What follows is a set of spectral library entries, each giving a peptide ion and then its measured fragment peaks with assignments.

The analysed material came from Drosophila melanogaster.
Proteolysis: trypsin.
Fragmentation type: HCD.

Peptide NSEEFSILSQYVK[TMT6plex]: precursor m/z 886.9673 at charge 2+
100.232 (8)
106.124 (9)
106.126 (13)
109.116 (9)
111.012 (8)
120.081 (35) [Imm-F]
120.742 (8)
120.747 (15)
136.076 (10) [Imm-Y]
137.002 (8)
150.504 (8)
160.759 (15)
173.129 (9)
174.087 (16) [a2]
175.119 (10)
184.072 (12) [b2-H2O]
185.056 (19) [b2-NH3]
186.412 (9)
188.160 (8)
188.666 (10)
192.262 (8)
192.567 (9)
198.620 (8)
201.124 (11)
202.082 (43) [b2]
206.069 (8)
209.128 (8)
216.098 (13)
224.533 (9)
224.815 (11)
230.170 (100) [tag ion]
230.176 (17)
241.082 (18)
249.123 (12)
259.092 (18)
259.108 (10)
301.971 (13)
303.718 (8)
313.114 (14) [b3-H2O]
328.129 (14)
331.125 (9) [b3]
346.124 (11) [internal SEE]
346.140 (10)
349.148 (11)
352.782 (9)
376.275 (47) [y1]
434.100 (9)
435.636 (9)
443.143 (9) [b4-NH3]
457.172 (10)
460.169 (18) [b4]
475.344 (29) [y2]
547.979 (10)
624.294 (9)
638.407 (25) [y3]
761.016 (12)
762.683 (8)
763.077 (10)
853.499 (21) [y5]
925.217 (11)
966.581 (15) [y6]
1035.793 (9)
1079.766 (9)
1688.294 (11)
How sure: very high, 99%

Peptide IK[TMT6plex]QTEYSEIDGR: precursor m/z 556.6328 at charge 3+
110.071 (17)
112.087 (7) [Imm-R-NH3]
136.076 (69) [Imm-Y]
140.071 (7)
147.113 (12)
158.093 (20) [y1-NH3]
167.082 (8)
167.118 (7)
173.150 (7)
175.119 (31) [y1]
185.092 (14)
189.087 (8) [internal SE-CO]
195.113 (17)
203.103 (12) [internal TE-CO]
205.097 (7)
213.087 (13) [internal TE-H2O]
215.114 (11) [y2-NH3]
215.140 (6)
217.082 (17) [internal SE]
230.170 (55) [tag ion]
231.098 (10) [internal TE]
232.141 (100) [y2]
244.692 (7)
277.697 (7)
282.689 (7)
286.210 (8)
287.192 (7)
291.203 (13) [b3-H2O²⁺]
300.208 (8) [b3²⁺]
315.260 (30)
328.221 (7)
329.239 (10)
330.141 (9) [y3-NH3]
331.218 (6)
336.735 (6)
341.727 (7) [b4-H2O²⁺]
343.255 (60)
347.168 (16) [y3]
360.282 (31)
362.135 (8)
372.281 (11)
380.168 (6)
400.276 (28)
442.322 (7)
443.327 (19)
460.258 (32)
471.350 (24) [b2]
488.236 (6)
488.377 (7)
502.336 (8)
513.361 (23)
573.344 (10)
582.383 (12) [b3-NH3]
589.295 (19) [y5]
599.410 (17) [b3]
614.336 (10)
630.394 (7)
676.327 (59) [y6]
727.420 (7)
829.501 (8) [b5]
839.391 (41) [y7]
950.424 (6) [y8-H2O]
968.433 (12) [y8]
1069.482 (6) [y9]
How sure: very high, 99%

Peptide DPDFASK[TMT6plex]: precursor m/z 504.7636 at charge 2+
110.072 (10)
112.087 (4)
115.087 (4)
116.071 (4)
120.081 (40) [Imm-F]
125.071 (10)
136.076 (16)
141.103 (4)
143.118 (11)
147.113 (6)
158.093 (8)
159.077 (3) [internal AS]
167.082 (12)
169.134 (4)
173.129 (3)
175.087 (3)
175.119 (18)
176.160 (4)
181.061 (3)
185.092 (77) [a2]
187.108 (3)
188.160 (3)
191.118 (4)
195.077 (14) [b2-H2O]
196.061 (5)
197.129 (3)
199.072 (3)
201.124 (4)
211.108 (4)
213.087 (98) [b2]
217.082 (3)
230.170 (44) [tag ion]
235.108 (20) [internal DF-CO]
244.150 (4)
248.181 (6)
249.053 (7)
255.146 (3)
256.129 (6)
263.103 (5) [internal DF]
268.093 (15)
292.093 (8)
293.077 (17)
310.104 (25) [b3-H2O]
314.150 (4)
328.114 (82) [b3]
342.145 (3)
354.130 (3)
360.156 (6) [internal PDF]
370.140 (10)
376.276 (42) [y1]
445.298 (3) [y2-H2O]
447.189 (7) [a4]
463.309 (100) [y2]
466.279 (3)
475.183 (3) [b4]
516.334 (7) [y3-H2O]
534.346 (98) [y3]
633.296 (3)
662.283 (4)
681.415 (40) [y4]
710.356 (4)
778.431 (3) [y5-H2O]
796.441 (24) [y5]
829.442 (3)
How sure: very high, 98%

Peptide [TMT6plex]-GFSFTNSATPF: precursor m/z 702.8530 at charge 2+
119.082 (10)
120.081 (44) [Imm-F]
133.086 (9)
136.076 (31)
171.113 (9)
171.939 (7)
185.093 (10)
198.702 (7)
204.690 (8)
205.194 (7)
214.467 (8)
217.082 (9)
218.370 (8)
227.856 (21)
230.171 (28) [tag ion]
232.364 (8)
248.180 (9)
257.159 (8)
263.140 (100) [y2]
287.193 (11) [b1]
318.145 (7)
327.895 (8)
329.240 (8)
406.267 (10) [a2]
432.483 (8)
457.300 (11)
499.315 (8)
512.324 (9)
513.364 (12)
515.305 (19)
521.293 (29) [b3]
568.018 (9)
620.362 (33)
640.369 (11) [a4]
666.973 (9)
668.362 (34) [b4]
678.368 (19)
684.983 (31)
707.889 (8)
713.821 (9)
722.214 (8)
727.343 (8)
733.447 (22)
741.414 (12) [a5]
751.396 (14) [b5-H2O]
769.409 (23) [b5]
792.459 (18)
883.453 (28) [b6]
952.475 (13) [b7-H2O]
970.484 (17) [b7]
1013.406 (8)
1013.529 (10) [a8]
1041.526 (21) [b8]
1084.089 (9)
How sure: very high, 99%